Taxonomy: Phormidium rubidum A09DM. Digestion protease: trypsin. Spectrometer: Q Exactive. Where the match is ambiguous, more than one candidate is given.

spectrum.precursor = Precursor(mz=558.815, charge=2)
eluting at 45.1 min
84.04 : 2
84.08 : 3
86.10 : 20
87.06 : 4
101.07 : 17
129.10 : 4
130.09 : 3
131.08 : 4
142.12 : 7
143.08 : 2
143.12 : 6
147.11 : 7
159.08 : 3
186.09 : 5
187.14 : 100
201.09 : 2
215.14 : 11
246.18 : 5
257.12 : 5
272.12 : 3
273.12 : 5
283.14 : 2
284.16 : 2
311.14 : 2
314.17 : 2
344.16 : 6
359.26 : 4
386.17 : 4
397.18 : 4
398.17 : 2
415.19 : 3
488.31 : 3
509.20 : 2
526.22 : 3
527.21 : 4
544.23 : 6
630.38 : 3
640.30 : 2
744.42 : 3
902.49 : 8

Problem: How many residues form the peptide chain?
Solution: Length: 11 residues.

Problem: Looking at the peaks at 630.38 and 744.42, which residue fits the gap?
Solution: With a residue mass of 114.04, asparagine (N) matches the gap of 114.04.

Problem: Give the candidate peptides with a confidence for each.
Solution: TISANAAEIVK 0.99

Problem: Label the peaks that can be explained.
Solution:
  147.11 y1
  246.18 y2
  359.26 y3
  488.31 y4
  630.38 y6
  744.42 y7
  902.49 y9
  215.14 b2
  129.10 y1-H2O
  130.09 y1-NH3
  284.16 b3-H2O
  187.14 a2
  131.08 SA-CO internal
  143.08 AA internal
  159.08 SA internal
  186.09 AN internal
  201.09 AE internal
  257.12 ANA internal
  272.12 AAE internal
  273.12 SAN internal
  314.17 AEI internal
  344.16 SANA internal
  386.17 NAAE internal
  84.04 immonium E-H2O
  84.08 immonium K-NH3
  86.10 immonium L/I
  87.06 immonium N

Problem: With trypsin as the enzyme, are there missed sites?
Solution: No, none.

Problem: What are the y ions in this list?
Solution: y1, y2, y3, y4, y6, y7 and y9.